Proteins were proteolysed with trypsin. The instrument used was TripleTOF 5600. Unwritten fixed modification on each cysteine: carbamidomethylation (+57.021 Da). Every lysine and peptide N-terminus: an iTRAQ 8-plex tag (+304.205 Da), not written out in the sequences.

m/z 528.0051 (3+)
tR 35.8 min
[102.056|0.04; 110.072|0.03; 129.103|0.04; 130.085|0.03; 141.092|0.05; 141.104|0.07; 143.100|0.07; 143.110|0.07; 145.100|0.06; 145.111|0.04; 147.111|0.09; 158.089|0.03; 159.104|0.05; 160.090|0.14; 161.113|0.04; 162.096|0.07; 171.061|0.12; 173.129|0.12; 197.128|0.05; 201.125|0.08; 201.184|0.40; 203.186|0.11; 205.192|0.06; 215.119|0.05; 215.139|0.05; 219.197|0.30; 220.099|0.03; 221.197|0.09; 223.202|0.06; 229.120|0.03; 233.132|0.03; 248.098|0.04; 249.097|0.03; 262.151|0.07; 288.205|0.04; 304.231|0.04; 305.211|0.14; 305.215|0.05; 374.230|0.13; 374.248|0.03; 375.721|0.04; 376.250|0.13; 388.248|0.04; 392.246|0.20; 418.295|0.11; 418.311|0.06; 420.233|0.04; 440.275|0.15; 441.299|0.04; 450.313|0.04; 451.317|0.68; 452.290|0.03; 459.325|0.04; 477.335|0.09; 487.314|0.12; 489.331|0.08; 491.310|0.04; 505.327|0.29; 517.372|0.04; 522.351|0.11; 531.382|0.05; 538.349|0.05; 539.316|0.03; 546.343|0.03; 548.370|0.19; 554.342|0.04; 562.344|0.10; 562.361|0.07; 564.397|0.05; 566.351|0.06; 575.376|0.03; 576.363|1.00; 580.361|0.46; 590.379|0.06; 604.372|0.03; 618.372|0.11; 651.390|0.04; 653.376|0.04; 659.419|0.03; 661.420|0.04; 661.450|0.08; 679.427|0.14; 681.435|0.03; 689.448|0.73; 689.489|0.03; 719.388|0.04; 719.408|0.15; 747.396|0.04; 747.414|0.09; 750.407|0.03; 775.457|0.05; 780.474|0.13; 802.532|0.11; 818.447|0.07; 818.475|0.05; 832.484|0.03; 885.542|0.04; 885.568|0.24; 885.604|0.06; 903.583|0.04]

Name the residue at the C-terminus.
Lysine, K.

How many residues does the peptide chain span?
The peptide is 9 residues long.

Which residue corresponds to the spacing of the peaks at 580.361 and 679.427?
The distance between the peaks is 99.066, which fits the residue mass of valine (V), 99.068.

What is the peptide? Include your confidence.
  SLALLTVEK | confident

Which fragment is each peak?
451.317 y1, 580.361 y2, 679.427 y3, 780.474 y4, 392.246 b1, 505.327 b2, 576.363 b3, 689.448 b4, 802.532 b5, 903.583 b6, 562.344 y2-H2O, 661.420 y3-H2O, 487.314 b2-H2O, 885.568 b6-H2O, 477.335 a2, 548.370 a3, 661.450 a4, 197.128 int. LT-H2O, 215.139 int. LT, 229.120 int. VE, 102.056 immonium E, 305.211 cleaved tag

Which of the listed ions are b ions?
b1, b2, b3, b4, b5 and b6.